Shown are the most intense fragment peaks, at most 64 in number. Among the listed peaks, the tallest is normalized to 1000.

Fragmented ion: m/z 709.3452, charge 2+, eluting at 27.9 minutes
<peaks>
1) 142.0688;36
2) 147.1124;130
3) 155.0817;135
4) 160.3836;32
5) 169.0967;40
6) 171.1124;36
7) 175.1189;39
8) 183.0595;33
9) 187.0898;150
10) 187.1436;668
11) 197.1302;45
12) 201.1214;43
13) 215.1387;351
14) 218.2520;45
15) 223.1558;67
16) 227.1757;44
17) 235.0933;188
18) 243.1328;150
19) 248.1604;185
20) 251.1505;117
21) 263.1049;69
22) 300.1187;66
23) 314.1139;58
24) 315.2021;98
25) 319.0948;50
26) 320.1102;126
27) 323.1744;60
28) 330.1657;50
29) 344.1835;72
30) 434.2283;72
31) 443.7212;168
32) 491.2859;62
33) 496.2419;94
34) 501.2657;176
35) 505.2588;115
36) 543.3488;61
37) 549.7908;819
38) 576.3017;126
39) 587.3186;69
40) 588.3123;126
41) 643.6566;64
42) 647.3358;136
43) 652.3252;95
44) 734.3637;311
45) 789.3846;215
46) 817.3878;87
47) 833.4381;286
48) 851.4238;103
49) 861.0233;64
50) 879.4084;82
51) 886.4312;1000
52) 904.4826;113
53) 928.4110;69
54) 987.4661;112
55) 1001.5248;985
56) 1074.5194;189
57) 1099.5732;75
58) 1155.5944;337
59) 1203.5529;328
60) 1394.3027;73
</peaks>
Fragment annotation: 147.1124 -> y1 | 155.0817 -> int. GP | 169.0967 -> int. PA | 171.1124 -> int. AV | 235.0933 -> a2 | 248.1604 -> y2 | 320.1102 -> b3 | 434.2283 -> y4 | 501.2657 -> y11²⁺ | 505.2588 -> y5 | 549.7908 -> y12²⁺ | 576.3017 -> y6 | 647.3358 -> y7 | 734.3637 -> y8 | 833.4381 -> y9 | 904.4826 -> y10 | 1001.5248 -> y11 | 1155.5944 -> y13
Proposed sequence: MMGPPAVSAAAADTK
Assignment confidence: 0.99
Chemical formula: C59H100N16O20S2 | Calculated mass: 1416.6741 Da | Matched intensity: 44% | Neutral mass: 1416.676 Da | Order not fixed by the main ion series: A12-D13

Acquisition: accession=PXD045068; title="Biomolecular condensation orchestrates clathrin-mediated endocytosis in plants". In terms of species, the sample is from Arabidopsis thaliana. For digestion, trypsin was used. The instrument used was Q Exactive.